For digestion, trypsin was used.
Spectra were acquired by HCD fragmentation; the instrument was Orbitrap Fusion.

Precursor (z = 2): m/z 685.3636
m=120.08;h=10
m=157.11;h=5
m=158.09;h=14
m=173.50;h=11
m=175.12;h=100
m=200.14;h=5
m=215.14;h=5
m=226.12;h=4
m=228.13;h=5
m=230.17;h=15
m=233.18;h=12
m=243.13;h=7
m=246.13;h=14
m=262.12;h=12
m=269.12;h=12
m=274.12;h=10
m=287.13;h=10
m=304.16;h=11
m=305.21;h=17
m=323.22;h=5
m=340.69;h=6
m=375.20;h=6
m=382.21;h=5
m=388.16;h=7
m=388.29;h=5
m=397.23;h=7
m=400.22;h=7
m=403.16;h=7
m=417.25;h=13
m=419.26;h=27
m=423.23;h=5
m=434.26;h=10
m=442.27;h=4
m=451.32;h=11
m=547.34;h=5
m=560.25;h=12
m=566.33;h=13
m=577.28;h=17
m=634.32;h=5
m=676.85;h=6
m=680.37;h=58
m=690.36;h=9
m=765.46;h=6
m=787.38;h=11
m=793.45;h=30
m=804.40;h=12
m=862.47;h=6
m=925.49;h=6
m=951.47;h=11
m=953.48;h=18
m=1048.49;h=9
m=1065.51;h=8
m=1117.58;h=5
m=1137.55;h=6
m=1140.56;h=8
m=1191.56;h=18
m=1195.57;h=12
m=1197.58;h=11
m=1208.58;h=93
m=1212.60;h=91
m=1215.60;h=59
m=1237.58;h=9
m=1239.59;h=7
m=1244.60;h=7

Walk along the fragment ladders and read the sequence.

A neutral mass of 1368.713 Da follows from the precursor at m/z 685.3636 with charge 2+.

y series, reading in from the C-terminus, initial value water plus a proton (19.018):
y1 175.12: +156.10 = R
y2 304.16: +129.04 = E
y3 417.25: +113.09 = L/I
y4 577.28: +160.03 = C(+57.02)
y5 690.36: +113.08 = L/I
y6 804.40: +114.04 = N
y7 951.47: +147.07 = F
MH+ minus the last y ion: 418.25 = N with the terminal +304.21

b series from the N-terminal end, starting value H+ (1.007):
b1 419.26: +418.25 = N with the terminal +304.21
b2 566.33: +147.07 = F
b3 680.37: +114.04 = N
b4 793.45: +113.08 = L/I
b5 953.48: +160.03 = C(+57.02)
Going from the last b ion to the whole peptide (MH+ minus water): 398.23 = a stretch that the mass alone does not identify

Match = (+304.21)-NFNIC(+57.02)LER, mass (calc.) = 1368.714 Da. Telling L from I takes more than these masses.

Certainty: almost certain
Fragment annotation: {"imm(F)": 120.08, "y1-H2O": 157.11, "y1-NH3": 158.09, "y1": 175.12, "internal NI-CO": 200.14, "internal LE-CO": 215.14, "internal NI": 228.13, "internal LE": 243.13, "internal IC(+57.02)-CO": 246.13, "internal FN": 262.12, "internal IC(+57.02)": 274.12, "y2-NH3": 287.13, "y2": 304.16, "cleaved tag": 305.21, "internal FNI": 375.20, "internal NIC(+57.02)": 388.16, "y3-NH3": 400.22, "internal C(+57.02)LE": 403.16, "y3": 417.25, "b1": 419.26, "y4-NH3": 560.25, "b2": 566.33, "y4": 577.28, "prec-NH3^2": 676.85, "b3": 680.37, "y5": 690.36, "a4": 765.46, "y6-NH3": 787.38, "b4": 793.45, "y6": 804.40, "a5": 925.49, "y7": 951.47, "b5": 953.48}